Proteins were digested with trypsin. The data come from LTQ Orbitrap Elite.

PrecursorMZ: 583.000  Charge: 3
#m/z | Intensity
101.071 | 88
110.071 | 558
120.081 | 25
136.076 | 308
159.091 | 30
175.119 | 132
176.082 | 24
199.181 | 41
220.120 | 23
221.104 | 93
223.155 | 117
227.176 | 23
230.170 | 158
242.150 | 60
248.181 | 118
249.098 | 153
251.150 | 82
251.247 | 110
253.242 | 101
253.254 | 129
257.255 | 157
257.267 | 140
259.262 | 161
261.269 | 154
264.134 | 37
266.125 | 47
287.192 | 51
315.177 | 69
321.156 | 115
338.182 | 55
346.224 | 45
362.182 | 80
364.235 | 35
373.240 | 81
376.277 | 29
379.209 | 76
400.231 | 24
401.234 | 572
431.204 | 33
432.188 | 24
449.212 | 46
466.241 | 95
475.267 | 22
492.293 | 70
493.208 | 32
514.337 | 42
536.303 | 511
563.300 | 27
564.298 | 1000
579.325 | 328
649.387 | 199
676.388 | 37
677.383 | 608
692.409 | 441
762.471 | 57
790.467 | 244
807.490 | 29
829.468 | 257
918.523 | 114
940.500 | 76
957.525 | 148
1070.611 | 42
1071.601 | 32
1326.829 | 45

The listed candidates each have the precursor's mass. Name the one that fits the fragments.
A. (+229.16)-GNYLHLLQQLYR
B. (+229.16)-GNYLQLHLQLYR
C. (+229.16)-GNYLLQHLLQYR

(+229.16)-GNYLLQHLLQYR, listed as C.

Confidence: near certain
Peak labels: b3 564.298, b4 677.383, b2 401.234, imm. H 110.071, a3 536.303, y5 692.409, y4 579.325, imm. Y 136.076, y6 829.468, b5 790.467, a4 649.387, tag ion 230.170, y7 957.525, y1 175.119, internal-HL-CO 223.155, y2-NH3 321.156, b6 918.523, y3 466.241, imm. Q 101.071, internal-HL 251.150, a2 373.240, internal-LQH 379.209, y7-NH3 940.500, internal-LLQH 492.293, internal-LQ 242.150, a5 762.471, y2 338.182, b1 287.192, internal-QH 266.125, y3-NH3 449.212, y8 1070.611, internal-LL-CO 199.181, internal-HLL 364.235, internal-LL 227.176